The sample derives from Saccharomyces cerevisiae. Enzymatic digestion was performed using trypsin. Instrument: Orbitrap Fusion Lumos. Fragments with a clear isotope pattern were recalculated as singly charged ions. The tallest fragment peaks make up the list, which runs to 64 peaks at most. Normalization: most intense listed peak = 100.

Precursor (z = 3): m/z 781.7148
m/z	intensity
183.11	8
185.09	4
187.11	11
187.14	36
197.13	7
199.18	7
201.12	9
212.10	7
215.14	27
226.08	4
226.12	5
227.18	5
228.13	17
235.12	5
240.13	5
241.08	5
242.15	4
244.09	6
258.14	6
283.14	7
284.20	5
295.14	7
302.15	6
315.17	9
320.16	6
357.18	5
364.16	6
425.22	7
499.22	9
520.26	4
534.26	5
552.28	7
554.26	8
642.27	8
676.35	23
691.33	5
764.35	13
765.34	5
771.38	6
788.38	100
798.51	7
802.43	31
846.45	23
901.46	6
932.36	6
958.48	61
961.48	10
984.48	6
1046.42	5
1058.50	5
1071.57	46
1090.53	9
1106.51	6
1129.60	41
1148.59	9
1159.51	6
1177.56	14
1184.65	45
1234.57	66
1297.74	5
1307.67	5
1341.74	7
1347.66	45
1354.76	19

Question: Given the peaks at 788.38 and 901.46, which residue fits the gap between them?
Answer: The interval measures 113.08 and matches leucine or isoleucine (L/I), residue mass 113.08.

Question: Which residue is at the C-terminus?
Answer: K, lysine.

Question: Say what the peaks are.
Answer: y3 425.22, y4 554.26, y5 691.33, y6 788.38, y7 901.46, y8 958.48, y9 1071.57, y10 1184.65, y11 1297.74, y12 1354.76, y21++ 1058.50, b3 228.13, b4 315.17, b13 1046.42, b6-H2O 499.22, int AVS-H2O 240.13, int AGI 242.15, int DGA 244.09, int AVS 258.14, int GIL 284.20, int PHE 364.16, int PHEFM 642.27

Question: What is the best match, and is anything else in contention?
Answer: GAVSSDGN(+0.98)GDGAGILLGIPHEFMK
Est. probability: 90%

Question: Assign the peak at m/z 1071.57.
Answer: The ion y9 accounts for m/z 1071.57: the last 9 residues (LGIPHEFMK), charge 1+.

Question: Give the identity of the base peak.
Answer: At m/z 788.38: y6, corresponding to the last 6 residues (PHEFMK), charge 1+.

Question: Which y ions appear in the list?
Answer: y3, y4, y5, y6, y7, y8, y9, y10, y11, y12 and y21.

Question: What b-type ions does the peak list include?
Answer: b3, b4 and b13.